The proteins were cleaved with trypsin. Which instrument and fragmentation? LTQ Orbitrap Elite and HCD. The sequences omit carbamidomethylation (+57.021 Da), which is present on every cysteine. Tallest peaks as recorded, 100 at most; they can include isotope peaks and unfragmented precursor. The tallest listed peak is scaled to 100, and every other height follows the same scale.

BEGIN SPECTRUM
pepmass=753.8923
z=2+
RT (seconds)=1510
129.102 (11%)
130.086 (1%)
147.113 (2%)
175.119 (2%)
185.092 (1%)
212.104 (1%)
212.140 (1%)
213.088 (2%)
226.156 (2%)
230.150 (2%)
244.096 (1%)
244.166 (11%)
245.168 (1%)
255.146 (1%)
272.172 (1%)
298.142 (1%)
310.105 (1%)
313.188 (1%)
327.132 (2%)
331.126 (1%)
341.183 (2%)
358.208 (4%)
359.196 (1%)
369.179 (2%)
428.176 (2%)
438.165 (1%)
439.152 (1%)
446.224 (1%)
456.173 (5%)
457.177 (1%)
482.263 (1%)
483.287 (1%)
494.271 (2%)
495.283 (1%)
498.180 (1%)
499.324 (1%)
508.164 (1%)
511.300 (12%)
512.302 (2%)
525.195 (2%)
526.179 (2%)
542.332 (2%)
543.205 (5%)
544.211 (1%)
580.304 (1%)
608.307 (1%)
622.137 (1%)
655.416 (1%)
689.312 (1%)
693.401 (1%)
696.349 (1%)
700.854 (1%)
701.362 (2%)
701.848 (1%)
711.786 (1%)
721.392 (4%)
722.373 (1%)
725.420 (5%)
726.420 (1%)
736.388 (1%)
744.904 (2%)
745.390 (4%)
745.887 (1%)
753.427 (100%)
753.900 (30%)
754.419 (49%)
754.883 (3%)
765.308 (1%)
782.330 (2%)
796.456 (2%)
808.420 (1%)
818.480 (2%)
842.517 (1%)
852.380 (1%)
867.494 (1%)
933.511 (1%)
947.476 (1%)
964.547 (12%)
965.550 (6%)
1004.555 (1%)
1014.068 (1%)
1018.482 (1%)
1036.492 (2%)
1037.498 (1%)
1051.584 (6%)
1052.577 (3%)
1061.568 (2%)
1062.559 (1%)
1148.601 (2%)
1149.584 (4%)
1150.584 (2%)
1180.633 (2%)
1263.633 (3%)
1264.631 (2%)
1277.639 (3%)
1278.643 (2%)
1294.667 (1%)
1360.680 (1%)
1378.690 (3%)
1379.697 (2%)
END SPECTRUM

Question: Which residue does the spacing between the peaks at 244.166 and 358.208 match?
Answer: The observed gap, 114.042, agrees with the residue mass of asparagine (N), 114.043.

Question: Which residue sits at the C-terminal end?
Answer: K (lysine).

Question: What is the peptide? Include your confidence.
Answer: KTESGADYLAINPK
ID confidence: confident

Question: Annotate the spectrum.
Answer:
147.113  y1
244.166  y2
358.208  y3
542.332  y5
655.416  y6
818.480  y7
933.511  y8
1004.555  y9
1061.568  y10
1148.601  y11
1277.639  y12
1378.690  y13
230.150  b2
359.196  b3
446.224  b4
689.312  b7
852.380  b8
1036.492  b10
1149.584  b11
1263.633  b12
1360.680  b13
129.102  y1-H2O
130.086  y1-NH3
226.156  y2-H2O
494.271  y9-NH3^2
212.140  b2-H2O
341.183  b3-H2O
1018.482  b10-H2O
744.904  precursor-H2O^2
745.390  precursor-NH3^2
753.900  precursor^2
244.096  int. GAD
331.126  int. SGAD
245.168  y2+i
745.887  precursor-NH3^2+i
1037.498  b10+i
1150.584  b11+i
1264.631  b12+i
1278.643  y12+i
1379.697  y13+i

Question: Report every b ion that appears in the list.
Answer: b2, b3, b4, b7, b8, b10, b11, b12 and b13.

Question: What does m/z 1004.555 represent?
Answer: m/z 1004.555 = y9; the last 9 residues (ADYLAINPK), charge 1+.

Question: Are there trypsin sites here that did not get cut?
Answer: 1: after K1.

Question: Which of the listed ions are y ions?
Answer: y1, y2, y3, y5, y6, y7, y8, y9, y10, y11, y12 and y13.